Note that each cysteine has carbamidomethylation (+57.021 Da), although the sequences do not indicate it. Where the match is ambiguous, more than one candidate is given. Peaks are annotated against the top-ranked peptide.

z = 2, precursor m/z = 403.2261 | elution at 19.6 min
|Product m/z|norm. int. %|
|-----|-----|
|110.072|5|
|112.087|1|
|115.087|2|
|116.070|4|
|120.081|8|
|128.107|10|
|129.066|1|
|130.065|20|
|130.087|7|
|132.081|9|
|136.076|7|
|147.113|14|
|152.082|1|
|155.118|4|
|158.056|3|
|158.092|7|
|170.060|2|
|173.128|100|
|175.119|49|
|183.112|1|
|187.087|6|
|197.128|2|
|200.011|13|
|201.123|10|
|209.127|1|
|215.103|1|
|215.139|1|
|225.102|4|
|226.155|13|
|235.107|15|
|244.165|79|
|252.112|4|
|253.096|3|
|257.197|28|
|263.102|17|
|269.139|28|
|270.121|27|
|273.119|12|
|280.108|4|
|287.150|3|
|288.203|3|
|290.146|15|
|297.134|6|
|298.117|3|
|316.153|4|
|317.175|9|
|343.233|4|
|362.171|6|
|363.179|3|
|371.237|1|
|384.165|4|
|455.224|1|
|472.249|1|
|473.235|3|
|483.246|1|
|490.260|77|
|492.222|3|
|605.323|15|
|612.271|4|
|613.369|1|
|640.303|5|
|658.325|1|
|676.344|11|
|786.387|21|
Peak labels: a2 (173.13) | y2 (244.17) | y5 (605.32) | y1 (147.11) | y2-H2O (226.16) | b2 (201.12) | Imm-F (120.08) | y1-NH3 (130.09) | internal VDF (362.17) | b3 (316.15) | y3 (343.23) | b2-H2O (183.11)
Proposed sequence: TVDFVPK, 95%
Modifications: none; Monoisotopic mass: 804.4382 Da; Error: -0.6 ppm; Matched intensity: 36%; Cleavages seen: 5 of 6; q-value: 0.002; Organism: Apis mellifera; Order not shown by the fragments: T1-V2

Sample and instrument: Taxonomy: Apis mellifera. Digestion enzyme: trypsin. The experiment used Q Exactive as its mass spectrometer.